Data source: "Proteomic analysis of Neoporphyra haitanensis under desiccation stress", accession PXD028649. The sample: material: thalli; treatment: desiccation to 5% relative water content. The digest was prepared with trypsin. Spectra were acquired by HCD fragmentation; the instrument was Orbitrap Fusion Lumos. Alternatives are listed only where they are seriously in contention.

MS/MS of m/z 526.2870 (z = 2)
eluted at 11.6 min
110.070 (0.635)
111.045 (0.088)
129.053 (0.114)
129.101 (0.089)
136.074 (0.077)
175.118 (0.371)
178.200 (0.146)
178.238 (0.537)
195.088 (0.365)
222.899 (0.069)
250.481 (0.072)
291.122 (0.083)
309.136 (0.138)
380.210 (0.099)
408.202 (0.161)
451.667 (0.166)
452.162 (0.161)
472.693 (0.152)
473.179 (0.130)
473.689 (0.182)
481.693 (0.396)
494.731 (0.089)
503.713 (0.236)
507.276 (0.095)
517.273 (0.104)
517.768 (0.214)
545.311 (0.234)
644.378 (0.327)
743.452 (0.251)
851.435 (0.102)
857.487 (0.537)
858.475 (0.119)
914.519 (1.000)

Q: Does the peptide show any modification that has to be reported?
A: No modifications to list.

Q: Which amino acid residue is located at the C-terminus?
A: R, arginine.

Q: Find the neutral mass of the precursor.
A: A neutral mass of 1050.559 Da follows from (m/z − 1.00728) × 2.

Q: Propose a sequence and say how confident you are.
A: HGNVVALGER
Conf.: firm, 99%
Close rivals: none

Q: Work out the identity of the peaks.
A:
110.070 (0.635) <imm. H>
111.045 (0.088) <unknown>
129.053 (0.114) <unknown>
129.101 (0.089) <unknown>
136.074 (0.077) <unknown>
175.118 (0.371) <y1>
178.200 (0.146) <unknown>
178.238 (0.537) <unknown>
195.088 (0.365) <b2>
222.899 (0.069) <unknown>
250.481 (0.072) <unknown>
291.122 (0.083) <b3-18>
309.136 (0.138) <b3>
380.210 (0.099) <a4>
408.202 (0.161) <b4>
451.667 (0.166) <unknown>
452.162 (0.161) <unknown>
472.693 (0.152) <unknown>
473.179 (0.130) <unknown>
473.689 (0.182) <unknown>
481.693 (0.396) <unknown>
494.731 (0.089) <unknown>
503.713 (0.236) <unknown>
507.276 (0.095) <b5>
517.273 (0.104) <prec-18^2+>
517.768 (0.214) <prec-17^2+>
545.311 (0.234) <y5>
644.378 (0.327) <y6>
743.452 (0.251) <y7>
851.435 (0.102) <unknown>
857.487 (0.537) <y8>
858.475 (0.119) <unknown>
914.519 (1.000) <y9>

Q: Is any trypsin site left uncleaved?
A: There are none.

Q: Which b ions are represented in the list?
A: b2, b3, b4 and b5.

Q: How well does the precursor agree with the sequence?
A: Calculated m/z 526.2858 implies an error of +2.3 ppm.